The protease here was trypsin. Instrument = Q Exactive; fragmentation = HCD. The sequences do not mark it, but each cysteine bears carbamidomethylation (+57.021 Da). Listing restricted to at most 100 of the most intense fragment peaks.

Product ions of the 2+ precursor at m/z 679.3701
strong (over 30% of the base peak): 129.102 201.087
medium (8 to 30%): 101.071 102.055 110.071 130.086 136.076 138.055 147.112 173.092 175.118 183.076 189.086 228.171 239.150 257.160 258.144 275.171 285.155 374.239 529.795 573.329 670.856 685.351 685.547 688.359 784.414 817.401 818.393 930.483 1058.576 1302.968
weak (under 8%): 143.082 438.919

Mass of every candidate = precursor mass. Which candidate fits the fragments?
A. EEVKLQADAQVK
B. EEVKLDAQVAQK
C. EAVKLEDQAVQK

C: EAVKLEDQAVQK. The matched b and y ions number 2 for A, 3 for B and 10 for C.

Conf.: firm, 99%
Matched peaks: 147.112 -> y1+, 275.171 -> y2+, 374.239 -> y3+, 573.329 -> y5+, 688.359 -> y6+, 817.401 -> y7+, 930.483 -> y8+, 1058.576 -> y9+, 529.795 -> y9++, 201.087 -> b2+, 129.102 -> y1-H2O+, 130.086 -> y1-NH3+, 257.160 -> y2-H2O+, 258.144 -> y2-NH3+, 183.076 -> b2-H2O+, 102.055 -> a1+, 173.092 -> a2+, 670.856 -> prec-NH3++, 228.171 -> internal VK, 101.071 -> imm Q